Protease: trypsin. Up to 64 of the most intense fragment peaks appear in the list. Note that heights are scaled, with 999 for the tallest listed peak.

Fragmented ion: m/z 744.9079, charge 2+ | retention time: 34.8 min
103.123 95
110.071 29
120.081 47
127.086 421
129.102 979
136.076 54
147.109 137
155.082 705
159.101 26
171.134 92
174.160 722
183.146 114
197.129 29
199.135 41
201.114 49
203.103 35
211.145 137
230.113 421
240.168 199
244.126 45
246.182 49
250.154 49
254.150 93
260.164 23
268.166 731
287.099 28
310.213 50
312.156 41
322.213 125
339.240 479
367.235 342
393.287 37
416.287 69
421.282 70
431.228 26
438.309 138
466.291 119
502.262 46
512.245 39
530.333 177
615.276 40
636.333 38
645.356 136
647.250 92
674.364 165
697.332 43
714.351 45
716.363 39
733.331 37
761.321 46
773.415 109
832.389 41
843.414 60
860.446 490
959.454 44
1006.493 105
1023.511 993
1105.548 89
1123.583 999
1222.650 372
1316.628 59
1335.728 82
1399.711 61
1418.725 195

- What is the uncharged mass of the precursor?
  (m/z − 1.00728) × 2 = 1487.801 Da.

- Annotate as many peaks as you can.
  246.182 [y2 +VK], 416.287 [y4 +GL], 530.333 [y5 +N], 645.356 [y6 +D], 773.415 [y7 +Q], 860.446 [y8 +S], 1023.511 [y9 +Y], 155.082 [b2 +GP], 268.166 [b3 +L], 367.235 [b4 +V], 129.102 [y1-H2O], 843.414 [y8-NH3], 1006.493 [y9-NH3], 1105.548 [y10-NH3], 250.154 [b3-H2O], 127.086 [a2], 240.168 [a3], 339.240 [a4], 211.145 [int. PL], 287.099 [int. DNG], 310.213 [int. PLV], 136.076 [Y immonium]

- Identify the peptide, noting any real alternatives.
  1. GPLVVYSQDNGLVK (confidence 99%)

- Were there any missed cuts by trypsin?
  None.

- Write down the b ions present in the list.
  b2, b3 and b4.

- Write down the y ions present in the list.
  y2, y4, y5, y6, y7, y8 and y9.

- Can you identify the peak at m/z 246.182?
  The peak at m/z 246.182 belongs to y2, i.e. the last 2 residues (VK), charge 1+.